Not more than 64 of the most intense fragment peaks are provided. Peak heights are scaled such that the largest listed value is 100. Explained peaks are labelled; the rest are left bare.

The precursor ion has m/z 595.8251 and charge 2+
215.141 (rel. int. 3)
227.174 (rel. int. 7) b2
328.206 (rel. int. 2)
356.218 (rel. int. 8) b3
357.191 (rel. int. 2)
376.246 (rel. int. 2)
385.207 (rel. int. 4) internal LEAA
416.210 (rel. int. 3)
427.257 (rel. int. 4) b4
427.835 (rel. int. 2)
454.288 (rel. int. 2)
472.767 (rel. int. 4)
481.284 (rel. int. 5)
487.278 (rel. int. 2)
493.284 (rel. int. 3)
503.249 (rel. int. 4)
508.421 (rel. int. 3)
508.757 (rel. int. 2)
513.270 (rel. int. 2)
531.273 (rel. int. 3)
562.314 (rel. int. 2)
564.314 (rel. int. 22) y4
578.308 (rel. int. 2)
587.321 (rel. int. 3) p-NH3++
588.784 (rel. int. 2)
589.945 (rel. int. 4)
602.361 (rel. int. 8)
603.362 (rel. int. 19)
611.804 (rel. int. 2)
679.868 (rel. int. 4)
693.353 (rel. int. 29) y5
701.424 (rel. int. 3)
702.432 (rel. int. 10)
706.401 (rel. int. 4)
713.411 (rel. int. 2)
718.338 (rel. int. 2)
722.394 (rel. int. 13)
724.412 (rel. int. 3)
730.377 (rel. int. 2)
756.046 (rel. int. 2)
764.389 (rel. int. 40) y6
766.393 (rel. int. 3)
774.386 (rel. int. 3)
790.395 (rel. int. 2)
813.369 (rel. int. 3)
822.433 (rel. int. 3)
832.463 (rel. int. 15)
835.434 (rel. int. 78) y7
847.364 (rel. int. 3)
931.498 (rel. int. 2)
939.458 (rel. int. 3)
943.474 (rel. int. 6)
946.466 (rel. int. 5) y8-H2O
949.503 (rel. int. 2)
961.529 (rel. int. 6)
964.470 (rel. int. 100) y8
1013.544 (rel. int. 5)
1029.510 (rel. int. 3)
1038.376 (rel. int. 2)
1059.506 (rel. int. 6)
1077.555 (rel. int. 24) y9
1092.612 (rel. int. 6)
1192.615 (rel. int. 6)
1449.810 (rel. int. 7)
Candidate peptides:
  LLEAAEFLER (confident, 99%)
Modifications: none | Chemical formula: C54H87N13O17 | Calculated mass: 1189.6343 Da | Precursor error: +1.1 ppm | Cleavages seen: 6 of 9 | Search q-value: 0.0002 | Organism: Homo sapiens | Order not fixed by the main ion series: F7-R10

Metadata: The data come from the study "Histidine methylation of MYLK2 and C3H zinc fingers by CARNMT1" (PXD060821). The study covers Caenorhabditis elegans and Homo sapiens. Sample conditions: strain: Flp-In T-REx 293 (HEK293-derived). The proteins underwent trypsin digestion. Measured on timsTOF Pro.